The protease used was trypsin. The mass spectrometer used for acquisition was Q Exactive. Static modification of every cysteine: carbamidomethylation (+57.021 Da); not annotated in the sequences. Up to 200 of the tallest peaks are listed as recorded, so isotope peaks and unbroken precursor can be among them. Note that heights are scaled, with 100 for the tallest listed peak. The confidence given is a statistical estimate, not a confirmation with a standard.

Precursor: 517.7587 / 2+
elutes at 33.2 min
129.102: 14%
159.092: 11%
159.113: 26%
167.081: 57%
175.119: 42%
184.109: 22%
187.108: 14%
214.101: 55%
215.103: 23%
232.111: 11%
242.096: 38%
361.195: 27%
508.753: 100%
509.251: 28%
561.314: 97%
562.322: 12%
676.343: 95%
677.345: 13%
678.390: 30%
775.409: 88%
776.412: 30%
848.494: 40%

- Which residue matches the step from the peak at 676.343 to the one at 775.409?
  The separation is 99.066, consistent with valine (V) at residue mass 99.068.

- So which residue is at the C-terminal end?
  Arginine, written R.

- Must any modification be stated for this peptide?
  Modifications to report: none.

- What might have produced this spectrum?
  QMVDSLWR
Posterior probability: 0.99

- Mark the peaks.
  159.092  Imm-W
175.119  y1+
187.108  int VD-CO
215.103  int VD
232.111  a2+
242.096  b2-H2O+
361.195  y2+
508.753  precursor-H2O++
509.251  precursor-H2O++ isotope
561.314  y4+
562.322  y4+ isotope
676.343  y5+
677.345  y5+ isotope
775.409  y6+
776.412  y6+ isotope